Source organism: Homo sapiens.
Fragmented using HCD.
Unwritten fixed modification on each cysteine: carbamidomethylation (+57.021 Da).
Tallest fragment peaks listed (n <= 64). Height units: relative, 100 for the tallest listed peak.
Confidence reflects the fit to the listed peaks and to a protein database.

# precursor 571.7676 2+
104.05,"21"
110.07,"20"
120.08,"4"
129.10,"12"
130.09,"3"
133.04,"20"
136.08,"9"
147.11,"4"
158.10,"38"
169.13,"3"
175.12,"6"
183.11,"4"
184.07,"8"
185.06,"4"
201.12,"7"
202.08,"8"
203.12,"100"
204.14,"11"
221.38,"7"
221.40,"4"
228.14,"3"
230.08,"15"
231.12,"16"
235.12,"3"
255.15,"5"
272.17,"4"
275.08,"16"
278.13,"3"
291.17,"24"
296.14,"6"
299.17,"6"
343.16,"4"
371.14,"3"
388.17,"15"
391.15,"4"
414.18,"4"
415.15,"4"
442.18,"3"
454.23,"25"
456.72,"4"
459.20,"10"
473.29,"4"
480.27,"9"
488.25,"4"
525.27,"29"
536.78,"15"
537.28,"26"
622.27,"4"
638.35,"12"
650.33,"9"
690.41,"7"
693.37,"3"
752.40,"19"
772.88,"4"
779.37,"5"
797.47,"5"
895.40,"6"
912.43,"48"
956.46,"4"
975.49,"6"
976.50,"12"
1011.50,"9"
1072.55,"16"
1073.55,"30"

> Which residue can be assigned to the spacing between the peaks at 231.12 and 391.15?
A difference of 160.03 is observed; it matches cysteine (C) with carbamidomethylation, residue mass 160.03.

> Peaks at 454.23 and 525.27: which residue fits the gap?
The separation is 71.04, consistent with alanine (A) at residue mass 71.04.

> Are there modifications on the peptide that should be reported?
No.

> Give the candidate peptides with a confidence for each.
MVCNLAYSGK, 0.90

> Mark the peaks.
104.05 imm. M | 129.10 y1-H2O | 130.09 y1-NH3 | 133.04 imm. C(cam) | 136.08 imm. Y | 147.11 y1 | 203.12 a2 | 204.14 y2 | 228.14 internal-NL | 231.12 b2 | 275.08 internal-CN | 291.17 y3 | 299.17 internal-NLA | 388.17 internal-CNL | 391.15 b3 | 454.23 y4 | 456.72 y8++ | 459.20 internal-CNLA | 525.27 y5 | 638.35 y6 | 752.40 y7 | 895.40 y8-NH3 | 912.43 y8 | 1011.50 y9